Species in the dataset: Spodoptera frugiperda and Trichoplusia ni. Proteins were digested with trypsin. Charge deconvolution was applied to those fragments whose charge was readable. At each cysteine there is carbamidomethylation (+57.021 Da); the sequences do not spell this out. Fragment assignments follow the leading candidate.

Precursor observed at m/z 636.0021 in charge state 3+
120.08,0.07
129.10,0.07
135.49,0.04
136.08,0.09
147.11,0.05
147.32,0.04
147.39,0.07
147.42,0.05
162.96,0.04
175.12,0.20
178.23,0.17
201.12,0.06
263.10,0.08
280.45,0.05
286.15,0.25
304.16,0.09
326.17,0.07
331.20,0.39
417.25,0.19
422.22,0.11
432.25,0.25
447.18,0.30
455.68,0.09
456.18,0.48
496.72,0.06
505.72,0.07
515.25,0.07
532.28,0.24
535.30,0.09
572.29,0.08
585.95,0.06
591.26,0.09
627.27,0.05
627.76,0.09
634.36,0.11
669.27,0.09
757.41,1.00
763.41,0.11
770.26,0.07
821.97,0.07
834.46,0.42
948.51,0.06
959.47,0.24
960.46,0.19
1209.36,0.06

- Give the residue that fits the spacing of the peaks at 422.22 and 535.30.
  Taking the difference yields 113.08, in agreement with leucine or isoleucine (L/I), residue mass 113.08.

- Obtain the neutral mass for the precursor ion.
  It comes to 1904.984 Da, via (m/z − 1.00728) × 3.

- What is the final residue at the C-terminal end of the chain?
  Lysine, written K.

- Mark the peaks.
  129.10 y1-H2O, 147.11 y1, 201.12 LS internal, 326.17 PEV internal, 331.20 y3, 422.22 b4, 432.25 y4, 535.30 b5, 634.36 b6, 757.41 y7, 763.41 b7, 834.46 b8, 959.47 y9

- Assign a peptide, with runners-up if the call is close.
    GNHILVEALSDPEVTPSK (0.99)

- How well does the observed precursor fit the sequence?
  The expected m/z is 636.0021, making the error +0.1 ppm.

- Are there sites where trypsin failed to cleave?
  Count: 0.

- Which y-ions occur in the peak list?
  y1, y3, y4, y7 and y9.